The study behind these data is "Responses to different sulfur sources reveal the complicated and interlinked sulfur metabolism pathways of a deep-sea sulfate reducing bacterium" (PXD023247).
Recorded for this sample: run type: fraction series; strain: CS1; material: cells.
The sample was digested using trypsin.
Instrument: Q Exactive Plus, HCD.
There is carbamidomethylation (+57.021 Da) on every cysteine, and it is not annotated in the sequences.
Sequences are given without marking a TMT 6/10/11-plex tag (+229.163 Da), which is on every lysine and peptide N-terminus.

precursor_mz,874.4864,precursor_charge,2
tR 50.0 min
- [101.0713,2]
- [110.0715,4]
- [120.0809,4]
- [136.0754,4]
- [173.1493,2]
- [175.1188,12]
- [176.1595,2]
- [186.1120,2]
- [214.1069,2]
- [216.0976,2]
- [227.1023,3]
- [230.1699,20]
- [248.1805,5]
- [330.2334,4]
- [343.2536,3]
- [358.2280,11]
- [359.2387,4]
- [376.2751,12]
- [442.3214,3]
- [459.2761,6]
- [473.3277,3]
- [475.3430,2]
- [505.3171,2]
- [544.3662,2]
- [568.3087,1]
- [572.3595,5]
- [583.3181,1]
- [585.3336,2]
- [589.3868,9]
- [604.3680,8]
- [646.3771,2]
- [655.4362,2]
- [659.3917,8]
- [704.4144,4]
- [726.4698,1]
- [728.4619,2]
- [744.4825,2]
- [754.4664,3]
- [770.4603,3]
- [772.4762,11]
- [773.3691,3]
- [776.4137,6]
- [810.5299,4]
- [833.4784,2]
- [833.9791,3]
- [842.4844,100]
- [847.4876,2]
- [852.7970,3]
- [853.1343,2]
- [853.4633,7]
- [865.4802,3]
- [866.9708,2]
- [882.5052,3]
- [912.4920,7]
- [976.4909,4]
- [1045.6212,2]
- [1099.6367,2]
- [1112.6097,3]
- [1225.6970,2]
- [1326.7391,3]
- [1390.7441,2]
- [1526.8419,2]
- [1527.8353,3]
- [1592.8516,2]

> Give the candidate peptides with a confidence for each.
QTLSLPM(ox)FPELAR
Conf.: very high, 99%

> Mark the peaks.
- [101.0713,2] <Q immonium>
- [110.0715,4] <n/a>
- [120.0809,4] <F immonium>
- [136.0754,4] <n/a>
- [173.1493,2] <n/a>
- [175.1188,12] <y_1>
- [176.1595,2] <n/a>
- [186.1120,2] <n/a>
- [214.1069,2] <n/a>
- [216.0976,2] <n/a>
- [227.1023,3] <n/a>
- [230.1699,20] <intact tag>
- [248.1805,5] <n/a>
- [330.2334,4] <a_1>
- [343.2536,3] <n/a>
- [358.2280,11] <b_1>
- [359.2387,4] <y_3>
- [376.2751,12] <n/a>
- [442.3214,3] <n/a>
- [459.2761,6] <b_2>
- [473.3277,3] <n/a>
- [475.3430,2] <n/a>
- [505.3171,2] <n/a>
- [544.3662,2] <a_3>
- [568.3087,1] <y_5-NH3>
- [572.3595,5] <b_3>
- [583.3181,1] <n/a>
- [585.3336,2] <y_5>
- [589.3868,9] <n/a>
- [604.3680,8] <n/a>
- [646.3771,2] <n/a>
- [655.4362,2] <n/a>
- [659.3917,8] <b_4>
- [704.4144,4] <n/a>
- [726.4698,1] <n/a>
- [728.4619,2] <n/a>
- [744.4825,2] <a_5>
- [754.4664,3] <b_5-H2O>
- [770.4603,3] <n/a>
- [772.4762,11] <b_5>
- [773.3691,3] <n/a>
- [776.4137,6] <n/a>
- [810.5299,4] <n/a>
- [833.4784,2] <n/a>
- [833.9791,3] <n/a>
- [842.4844,100] <parent-CH4SO 2+>
- [847.4876,2] <n/a>
- [852.7970,3] <n/a>
- [853.1343,2] <n/a>
- [853.4633,7] <n/a>
- [865.4802,3] <parent-H2O 2+>
- [866.9708,2] <n/a>
- [882.5052,3] <n/a>
- [912.4920,7] <y_8-CH4SO>
- [976.4909,4] <y_8>
- [1045.6212,2] <n/a>
- [1099.6367,2] <b_8-CH4SO>
- [1112.6097,3] <y_10-CH4SO>
- [1225.6970,2] <y_11-CH4SO>
- [1326.7391,3] <y_12-CH4SO>
- [1390.7441,2] <y_12>
- [1526.8419,2] <n/a>
- [1527.8353,3] <n/a>
- [1592.8516,2] <n/a>

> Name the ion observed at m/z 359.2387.
That peak, m/z 359.2387, is y_3: the last 3 residues (LAR), charge 1+.

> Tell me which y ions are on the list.
y1, y3, y5, y8 and y12.

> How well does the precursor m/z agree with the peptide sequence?
By calculation the m/z is 874.4843, which means an error of +2.4 ppm.

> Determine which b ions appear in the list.
b1, b2, b3, b4 and b5.